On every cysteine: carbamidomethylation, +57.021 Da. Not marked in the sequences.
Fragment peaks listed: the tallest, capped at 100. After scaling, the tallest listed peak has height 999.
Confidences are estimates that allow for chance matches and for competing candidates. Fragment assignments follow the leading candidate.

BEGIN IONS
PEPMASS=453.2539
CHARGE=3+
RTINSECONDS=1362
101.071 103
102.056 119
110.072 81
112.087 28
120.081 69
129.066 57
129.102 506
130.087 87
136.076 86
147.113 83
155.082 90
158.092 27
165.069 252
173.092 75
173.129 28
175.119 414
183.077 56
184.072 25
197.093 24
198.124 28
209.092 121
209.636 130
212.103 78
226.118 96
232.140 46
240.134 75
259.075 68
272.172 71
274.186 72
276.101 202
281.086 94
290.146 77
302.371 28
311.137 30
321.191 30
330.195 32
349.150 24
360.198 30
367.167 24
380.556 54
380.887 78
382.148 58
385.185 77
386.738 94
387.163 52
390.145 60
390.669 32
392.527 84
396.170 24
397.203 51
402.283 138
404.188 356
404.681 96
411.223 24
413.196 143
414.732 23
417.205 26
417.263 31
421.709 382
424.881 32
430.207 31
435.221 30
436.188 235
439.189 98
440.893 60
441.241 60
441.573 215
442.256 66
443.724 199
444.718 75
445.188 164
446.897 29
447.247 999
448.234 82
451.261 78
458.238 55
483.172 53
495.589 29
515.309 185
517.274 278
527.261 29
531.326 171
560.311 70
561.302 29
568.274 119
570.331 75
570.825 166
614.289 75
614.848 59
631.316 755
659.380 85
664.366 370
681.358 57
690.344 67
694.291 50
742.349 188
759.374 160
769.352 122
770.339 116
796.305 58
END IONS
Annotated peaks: 175.119 = y1, 274.186 = y2, 402.283 = y3, 531.326 = y4, 659.380 = y5, 330.195 = y5^2, 386.738 = y6^2, 451.261 = y7^2, 515.309 = y8^2, 614.848 = y10^2, 158.092 = y1-NH3, 321.191 = y5-H2O^2, 442.256 = y7-H2O^2, 570.331 = y9-H2O^2, 570.825 = y9-NH3^2, 183.077 = b2-H2O, 311.137 = b3-H2O, 568.274 = b5-H2O, 681.358 = b6-H2O, 102.056 = a1, 173.092 = a2, 447.247 = parent-H2O^3, 101.071 = Q immonium, 112.087 = R-NH3 immonium
Interpretation: EAQKELQEKVR
Estimated probability: 99%
Calculated monoisotopic mass: 1356.7361 Da
Mass error: +2.8 ppm
Matched intensity: 29%
Backbone bonds with an ion: 9 of 10
Protein: U4/U6 small nuclear ribonucleoprotein Prp3 (PRPF3, O43395)
Protein positions: 455-465

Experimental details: The sample is from Homo sapiens. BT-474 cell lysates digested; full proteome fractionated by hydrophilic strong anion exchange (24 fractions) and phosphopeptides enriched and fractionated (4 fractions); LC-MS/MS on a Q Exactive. Sample conditions: material: cultured breast cancer cells. The digestion used trypsin. The fragments were produced by HCD.